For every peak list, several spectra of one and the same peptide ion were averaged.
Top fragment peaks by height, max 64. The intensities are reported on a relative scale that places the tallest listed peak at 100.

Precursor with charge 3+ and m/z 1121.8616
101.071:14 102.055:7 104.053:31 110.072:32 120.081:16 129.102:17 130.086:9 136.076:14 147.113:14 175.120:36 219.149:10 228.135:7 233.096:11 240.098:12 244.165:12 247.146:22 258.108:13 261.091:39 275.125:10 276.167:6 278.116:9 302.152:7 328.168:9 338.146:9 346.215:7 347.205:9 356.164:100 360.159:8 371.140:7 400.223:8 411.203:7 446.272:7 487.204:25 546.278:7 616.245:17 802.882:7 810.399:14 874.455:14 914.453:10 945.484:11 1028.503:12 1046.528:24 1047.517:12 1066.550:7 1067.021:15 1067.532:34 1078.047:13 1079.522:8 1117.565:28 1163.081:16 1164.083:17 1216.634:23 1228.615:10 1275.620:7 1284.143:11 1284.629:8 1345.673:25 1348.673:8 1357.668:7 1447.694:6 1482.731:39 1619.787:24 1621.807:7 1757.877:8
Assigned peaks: {"imm Q": 101.071, "imm E": 102.055, "imm M": 104.053, "imm H": 110.072, "y_1": 175.120, "internal-EQ-H2O": 240.098, "internal-EQ": 258.108, "internal-HH": 275.125, "y_2": 276.167, "internal-MGL": 302.152, "internal-EAH": 338.146, "y_3": 347.205, "y_4": 446.272, "y_15 2+": 810.399, "y_8": 874.455, "y_17 2+": 914.453, "y_9": 945.484, "y_19 2+": 1028.503, "y_10": 1046.528, "y_10 isotope": 1047.517, "y_20 2+": 1078.047, "y_11": 1117.565, "y_22 2+": 1163.081, "y_12": 1216.634, "y_23 2+": 1228.615, "y_24-NH3 2+": 1284.143, "y_24-NH3 2+ isotope": 1284.629, "y_13": 1345.673, "y_25-NH3 2+": 1348.673, "y_14": 1482.731, "y_15": 1619.787}
Peptide: MC[Carbamidomethyl]LVM[Oxidation]EQMGLVVEAHHHEVATAGQNEVATR
Confidence: tentative
Alternative assignments: M[Oxidation]C[Carbamidomethyl]LVMEQMGLVVEAHHHEVATAGQNEVATR (tentative)
Source protein: Glutamine synthetase (glnA, P0A9C5); Position in protein: 196-225; Species: Escherichia coli

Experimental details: The sample comes from Escherichia coli. The spectra were recorded with HCD fragmentation.